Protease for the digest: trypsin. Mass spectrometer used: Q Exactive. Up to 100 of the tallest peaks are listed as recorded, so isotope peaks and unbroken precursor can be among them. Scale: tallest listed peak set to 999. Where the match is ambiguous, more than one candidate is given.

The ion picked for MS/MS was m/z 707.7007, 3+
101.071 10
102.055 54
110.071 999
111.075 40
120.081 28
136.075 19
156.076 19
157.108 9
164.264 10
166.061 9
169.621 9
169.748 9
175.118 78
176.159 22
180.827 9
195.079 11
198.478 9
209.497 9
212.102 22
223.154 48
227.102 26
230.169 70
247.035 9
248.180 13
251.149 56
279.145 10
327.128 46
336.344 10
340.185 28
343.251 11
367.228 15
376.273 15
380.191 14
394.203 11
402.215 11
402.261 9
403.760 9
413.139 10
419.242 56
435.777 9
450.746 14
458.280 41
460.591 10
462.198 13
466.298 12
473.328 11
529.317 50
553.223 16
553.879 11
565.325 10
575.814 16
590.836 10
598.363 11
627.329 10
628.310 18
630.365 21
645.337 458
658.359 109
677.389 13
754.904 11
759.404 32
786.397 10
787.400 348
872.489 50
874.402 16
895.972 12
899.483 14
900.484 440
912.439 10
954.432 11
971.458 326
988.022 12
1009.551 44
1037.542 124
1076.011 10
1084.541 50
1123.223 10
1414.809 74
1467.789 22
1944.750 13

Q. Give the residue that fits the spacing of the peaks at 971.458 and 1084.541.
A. They sit 113.083 apart, and that matches leucine or isoleucine (L/I) (residue mass 113.084).

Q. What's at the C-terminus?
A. Arginine (R).

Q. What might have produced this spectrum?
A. [TMT6plex]-LDAEELHLPNDPELMR, near certain

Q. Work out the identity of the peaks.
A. [(110.071, "immonium H"), (645.337, "y5+"), (900.484, "b6+"), (787.400, "b5+"), (971.458, "y8+"), (1037.542, "b7+"), (658.359, "b4+"), (175.118, "y1+"), (230.169, "tag ion"), (251.149, "internal LH"), (419.242, "y3+"), (102.055, "immonium E"), (1084.541, "y9+"), (529.317, "b3+"), (872.489, "a6+"), (223.154, "internal LH-CO"), (327.128, "internal PND"), (1009.551, "a7+"), (458.280, "b2+"), (111.075, "immonium H M+1"), (759.404, "a5+"), (340.185, "internal PEL"), (227.102, "internal PE"), (212.102, "internal PN"), (630.365, "a4+"), (628.310, "y5-NH3+"), (553.223, "internal PNDPE"), (575.814, "b8++"), (874.402, "y7+"), (380.191, "internal ELH"), (343.251, "b1+"), (402.215, "y3-NH3+"), (954.432, "y8-NH3+"), (627.329, "y5-H2O+"), (157.108, "y1-H2O+")]

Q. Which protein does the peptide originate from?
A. Active breakpoint cluster region-related protein (NEMVEDRAFT_v1g239294, A7RM51), residues 802 to 817.

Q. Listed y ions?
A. y1, y3, y5, y7, y8 and y9.